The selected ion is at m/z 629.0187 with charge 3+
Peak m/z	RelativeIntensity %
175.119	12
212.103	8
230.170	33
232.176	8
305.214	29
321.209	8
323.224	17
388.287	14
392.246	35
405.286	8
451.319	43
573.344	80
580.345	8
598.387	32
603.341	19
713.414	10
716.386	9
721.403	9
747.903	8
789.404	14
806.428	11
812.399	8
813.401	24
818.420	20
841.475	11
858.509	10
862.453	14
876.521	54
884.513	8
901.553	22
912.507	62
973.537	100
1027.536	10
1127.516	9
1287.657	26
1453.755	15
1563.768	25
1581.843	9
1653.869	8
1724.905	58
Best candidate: [TMTpro]-SPNVRN[Deamidated]AQDFK[TMTpro] (prob. 0.99)
Formula: C70[13C]14H135N19[15N]4O25; Error: -0.4 ppm; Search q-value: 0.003; Protein: Collagen alpha-1(VI) chain (Col6a1, Q04857); Location: 677-687; Precursor neutral mass: 1884.034 Da; Residues the ladder does not order: P2-N3, V4-R5
Peak labels: b6 (973.537) | y5 (912.507) | y1 (451.319) | b1 (392.246) | y2 (598.387) | intact tag (305.214) | b9 (1287.657) | b3 (603.341) | y4 (841.475) | y6 (1027.536) | b5 (858.509) | y3 (713.414)

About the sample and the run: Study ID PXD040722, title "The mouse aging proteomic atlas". Organism(s): Mus musculus. Sample conditions: strain: C57BL/6J; genotype: wild type; mixed in run: ages 6, 15, 24 and 30 months. For digestion, trypsin was used. MS instrument: Orbitrap Fusion Lumos.